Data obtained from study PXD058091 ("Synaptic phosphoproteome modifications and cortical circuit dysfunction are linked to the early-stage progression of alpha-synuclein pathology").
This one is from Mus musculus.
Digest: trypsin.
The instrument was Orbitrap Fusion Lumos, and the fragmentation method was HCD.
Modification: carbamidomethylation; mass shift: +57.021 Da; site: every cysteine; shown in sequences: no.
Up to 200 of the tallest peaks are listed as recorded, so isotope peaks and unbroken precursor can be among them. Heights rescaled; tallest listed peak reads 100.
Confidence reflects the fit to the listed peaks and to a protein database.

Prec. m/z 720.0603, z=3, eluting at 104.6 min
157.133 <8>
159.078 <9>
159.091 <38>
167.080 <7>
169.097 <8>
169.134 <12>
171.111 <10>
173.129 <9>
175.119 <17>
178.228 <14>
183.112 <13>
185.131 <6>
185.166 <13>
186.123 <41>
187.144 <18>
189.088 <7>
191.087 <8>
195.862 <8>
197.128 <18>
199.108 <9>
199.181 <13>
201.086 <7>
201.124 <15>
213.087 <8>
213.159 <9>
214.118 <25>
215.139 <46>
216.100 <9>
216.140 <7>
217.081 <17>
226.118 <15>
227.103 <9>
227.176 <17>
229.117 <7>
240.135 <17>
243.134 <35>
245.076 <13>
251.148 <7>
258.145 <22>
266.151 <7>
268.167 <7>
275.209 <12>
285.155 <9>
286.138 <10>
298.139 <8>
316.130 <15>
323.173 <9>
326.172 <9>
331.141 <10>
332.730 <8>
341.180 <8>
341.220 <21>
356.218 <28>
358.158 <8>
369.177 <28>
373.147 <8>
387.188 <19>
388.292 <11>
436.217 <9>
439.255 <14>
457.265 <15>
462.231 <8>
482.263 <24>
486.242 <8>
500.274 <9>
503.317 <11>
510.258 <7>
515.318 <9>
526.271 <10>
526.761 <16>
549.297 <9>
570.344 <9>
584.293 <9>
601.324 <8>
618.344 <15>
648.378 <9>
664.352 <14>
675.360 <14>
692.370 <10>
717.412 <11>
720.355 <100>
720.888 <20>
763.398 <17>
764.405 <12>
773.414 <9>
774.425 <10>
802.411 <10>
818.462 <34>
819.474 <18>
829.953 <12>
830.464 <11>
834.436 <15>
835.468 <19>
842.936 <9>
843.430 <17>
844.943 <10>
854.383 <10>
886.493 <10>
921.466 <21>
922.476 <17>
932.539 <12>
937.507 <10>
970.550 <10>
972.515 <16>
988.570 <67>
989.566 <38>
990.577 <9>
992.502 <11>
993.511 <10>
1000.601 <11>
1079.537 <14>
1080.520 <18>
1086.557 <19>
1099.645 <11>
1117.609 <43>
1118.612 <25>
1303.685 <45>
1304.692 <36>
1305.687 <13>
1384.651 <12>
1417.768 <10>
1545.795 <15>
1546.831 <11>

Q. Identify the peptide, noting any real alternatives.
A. N(+0.98)GLTLIELWEGLTVDDIKK
Certainty: 90%

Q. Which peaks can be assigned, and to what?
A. 159.09 imm(W), 258.15 a3, 275.21 y2, 286.14 b3, 356.22 int(LIE), 369.18 b4-H2O, 387.19 b4, 388.29 y3, 457.27 y8-H2O²⁺, 482.26 b5-H2O, 500.27 b5, 503.32 y4, 601.32 y5-NH3, 618.34 y5, 717.41 y6, 773.41 y13²⁺, 818.46 y7, 829.95 y14²⁺, 886.49 y15²⁺, 970.55 y9-H2O, 988.57 y9, 989.57 y9 13C, 990.58 y9 13C2, 1117.61 y10, 1118.61 y10 13C, 1303.69 y11, 1304.69 y11 13C, 1305.69 y11 13C2, 1545.80 y13

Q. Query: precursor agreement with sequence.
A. Calculated m/z 720.0596 implies an error of +1.0 ppm.

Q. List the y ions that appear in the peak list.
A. y2, y3, y4, y5, y6, y7, y9, y10, y11, y13, y14 and y15.